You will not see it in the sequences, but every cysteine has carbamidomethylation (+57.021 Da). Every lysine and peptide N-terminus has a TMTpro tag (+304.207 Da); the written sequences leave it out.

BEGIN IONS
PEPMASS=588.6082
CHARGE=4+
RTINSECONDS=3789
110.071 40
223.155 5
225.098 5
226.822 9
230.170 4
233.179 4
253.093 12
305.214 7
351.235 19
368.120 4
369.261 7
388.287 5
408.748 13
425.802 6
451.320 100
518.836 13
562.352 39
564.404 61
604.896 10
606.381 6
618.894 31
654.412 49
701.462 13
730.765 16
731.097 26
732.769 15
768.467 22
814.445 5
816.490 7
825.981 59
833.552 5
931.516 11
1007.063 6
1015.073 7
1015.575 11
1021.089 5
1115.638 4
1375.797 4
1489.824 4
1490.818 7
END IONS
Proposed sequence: KLGESIAIDDHIK
Certainty: 99%
Mods: only the fixed ones
Share of listed intensity explained: 77%
Backbone bonds with an ion: 11 of 12
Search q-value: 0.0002
Neutral mass: 2350.404 Da
Order not fixed by the main ion series: G3-E4
Explained peaks: {"imm. H": 110.07, "internal DH-CO": 225.10, "internal DH": 253.09, "cleaved tag": 305.21, "y(3)^2+": 351.24, "internal DDH": 368.12, "b(1)^2+": 369.26, "y(4)^2+": 408.75, "b(2)^2+": 425.80, "y(1)": 451.32, "b(4)^2+": 518.84, "b(5)^2+": 562.35, "y(2)": 564.40, "b(6)^2+": 618.89, "b(7)^2+": 654.41, "y(3)": 701.46, "b(9)^2+": 768.47, "y(4)": 816.49, "b(10)^2+": 825.98, "y(5)": 931.52, "y(7)": 1115.64}

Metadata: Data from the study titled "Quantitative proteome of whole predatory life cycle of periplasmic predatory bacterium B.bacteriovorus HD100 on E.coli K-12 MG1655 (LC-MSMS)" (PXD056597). Species sampled: Bdellovibrio bacteriovorus HD100. Experimental condition: strain: HD100 and K-12 MG1655; material: cell pellet; genotype: wild type; medium: Ca/HEPES buffer. Digestion protease: trypsin. The spectra were recorded on Orbitrap Fusion Lumos.